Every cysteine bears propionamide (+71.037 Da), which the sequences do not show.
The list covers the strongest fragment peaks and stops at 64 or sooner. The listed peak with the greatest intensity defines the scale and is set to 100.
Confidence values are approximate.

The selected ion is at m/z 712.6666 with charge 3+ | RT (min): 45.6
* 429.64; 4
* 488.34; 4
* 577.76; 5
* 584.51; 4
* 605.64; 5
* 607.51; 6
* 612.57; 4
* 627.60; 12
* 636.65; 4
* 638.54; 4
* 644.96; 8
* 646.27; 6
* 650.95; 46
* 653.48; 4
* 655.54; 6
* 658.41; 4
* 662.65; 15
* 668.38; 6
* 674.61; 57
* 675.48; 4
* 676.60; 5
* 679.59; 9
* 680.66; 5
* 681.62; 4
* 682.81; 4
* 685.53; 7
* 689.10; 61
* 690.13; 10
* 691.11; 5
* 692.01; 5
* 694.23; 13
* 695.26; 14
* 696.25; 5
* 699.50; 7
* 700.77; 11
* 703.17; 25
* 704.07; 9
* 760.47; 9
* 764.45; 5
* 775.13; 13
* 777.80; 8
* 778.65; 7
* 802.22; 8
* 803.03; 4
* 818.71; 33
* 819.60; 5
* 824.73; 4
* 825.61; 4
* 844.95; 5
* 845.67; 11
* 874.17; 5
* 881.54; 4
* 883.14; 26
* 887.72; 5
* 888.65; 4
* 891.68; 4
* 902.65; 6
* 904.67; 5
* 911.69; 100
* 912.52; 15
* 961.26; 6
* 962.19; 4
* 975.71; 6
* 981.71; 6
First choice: DAKGESGDYPEEVRDAIER (0.99)
Modified residues: none
Molecular formula: C88H138N26O36
Theoretical neutral mass: 2134.9767 Da
Mass error: +0.6 ppm
Bonds covered: 8 of 18
Neutral mass: 2134.978 Da
Order taken from the database: G7-D8, Y9-D15, A16-R19
Peak identities:
488.34	y4
689.10	y11(2+)
775.13	y13(2+) +GD
818.71	y14(2+) +S
883.14	y15(2+) +E
911.69	y16(2+) +G
650.95	y17(3+) +K
674.61	y18(3+) +A
760.47	b8

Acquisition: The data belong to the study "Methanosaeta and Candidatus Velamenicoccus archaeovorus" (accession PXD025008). Sample details: run type: fraction series; organism: Methanosaeta and Candidatus Velamenicoccus archaeovorus (enrichment culture); material: cells; medium: methanogenic medium with limonene as carbon source; fraction: gel slice 10. The proteins had been digested by trypsin. Fragmentation: CID; instrument: LTQ Orbitrap Velos. Fragments were measured at unit resolution, so match them within 0.5 m/z.